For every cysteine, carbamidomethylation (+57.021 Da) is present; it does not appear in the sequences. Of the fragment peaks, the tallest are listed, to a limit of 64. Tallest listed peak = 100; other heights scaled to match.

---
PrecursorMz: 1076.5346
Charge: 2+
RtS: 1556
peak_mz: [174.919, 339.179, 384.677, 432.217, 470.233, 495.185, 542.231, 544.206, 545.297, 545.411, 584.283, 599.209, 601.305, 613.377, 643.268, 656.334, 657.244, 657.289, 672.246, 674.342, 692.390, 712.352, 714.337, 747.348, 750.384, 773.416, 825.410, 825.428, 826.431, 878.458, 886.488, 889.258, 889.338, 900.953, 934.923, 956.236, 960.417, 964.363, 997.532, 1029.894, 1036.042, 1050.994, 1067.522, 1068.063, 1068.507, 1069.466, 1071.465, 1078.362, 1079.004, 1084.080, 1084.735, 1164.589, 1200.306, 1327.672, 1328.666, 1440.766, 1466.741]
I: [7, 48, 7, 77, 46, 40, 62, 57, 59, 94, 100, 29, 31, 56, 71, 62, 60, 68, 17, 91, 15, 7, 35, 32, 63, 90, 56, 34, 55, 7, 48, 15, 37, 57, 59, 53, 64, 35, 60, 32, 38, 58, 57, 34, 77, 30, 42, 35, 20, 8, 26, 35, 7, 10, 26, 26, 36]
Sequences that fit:
1. LQNNNQLYDYLVEIGNNK 99%
Mods: none
Formula: C94H146N26O32
Calculated mass: 2151.0596 Da
Annotated peaks:
ion	m/z
b5	584.283
y6	674.342
y7	773.416
y4	432.217
y6-H2O	656.334
y5	545.297
parent-H2O^2+	1067.522
y8	886.488
b4	470.233
y10	1164.589
b7	825.428
y11	1327.672
y12-NH3^2+	712.352

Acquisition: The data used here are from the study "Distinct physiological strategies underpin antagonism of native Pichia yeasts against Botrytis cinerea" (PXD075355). Species in the dataset: Pichia kudriavzevii and Pichia kluyveri. Conditions of this sample: material: cells from culture; treatment: mono-culture. The digest was prepared with trypsin. Instrument of acquisition: timsTOF Pro.